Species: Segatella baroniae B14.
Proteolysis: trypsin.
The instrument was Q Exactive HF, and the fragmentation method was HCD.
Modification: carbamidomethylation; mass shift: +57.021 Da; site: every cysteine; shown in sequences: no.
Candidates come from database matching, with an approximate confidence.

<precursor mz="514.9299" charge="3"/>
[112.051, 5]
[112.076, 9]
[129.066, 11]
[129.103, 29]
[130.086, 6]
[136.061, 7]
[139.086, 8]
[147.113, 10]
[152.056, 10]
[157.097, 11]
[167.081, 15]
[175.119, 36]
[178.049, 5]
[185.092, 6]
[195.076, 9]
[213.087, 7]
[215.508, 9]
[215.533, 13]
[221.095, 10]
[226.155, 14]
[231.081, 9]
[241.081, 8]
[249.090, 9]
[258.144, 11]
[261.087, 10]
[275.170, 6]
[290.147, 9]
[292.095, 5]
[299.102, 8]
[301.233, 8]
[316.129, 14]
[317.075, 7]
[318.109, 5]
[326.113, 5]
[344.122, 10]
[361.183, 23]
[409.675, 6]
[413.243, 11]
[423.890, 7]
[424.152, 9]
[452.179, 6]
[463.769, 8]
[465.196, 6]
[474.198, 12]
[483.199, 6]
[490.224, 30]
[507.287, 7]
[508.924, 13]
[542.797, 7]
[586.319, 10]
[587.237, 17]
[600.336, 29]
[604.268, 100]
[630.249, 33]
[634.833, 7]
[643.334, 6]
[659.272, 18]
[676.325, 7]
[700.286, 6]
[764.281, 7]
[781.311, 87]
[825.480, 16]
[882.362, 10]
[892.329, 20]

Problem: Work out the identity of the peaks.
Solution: 147.113 y1 +K, 275.170 y2 +Q, 600.336 y5 +PVE, 825.480 y7 +PK, 413.243 y7(2+), 463.769 y8(2+) +T, 507.287 y9(2+) +S, 542.797 y10(2+) +A, 586.319 y11(2+) +S, 643.334 y12(2+) +N, 129.103 y1-18, 130.086 y1-17, 258.144 y2-17, 634.833 y12-17(2+), 241.081 b2-17, 700.286 b7-18, 508.924 parent-18(3+)

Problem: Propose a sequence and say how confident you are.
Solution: QENSASTPKPVEQK, very strong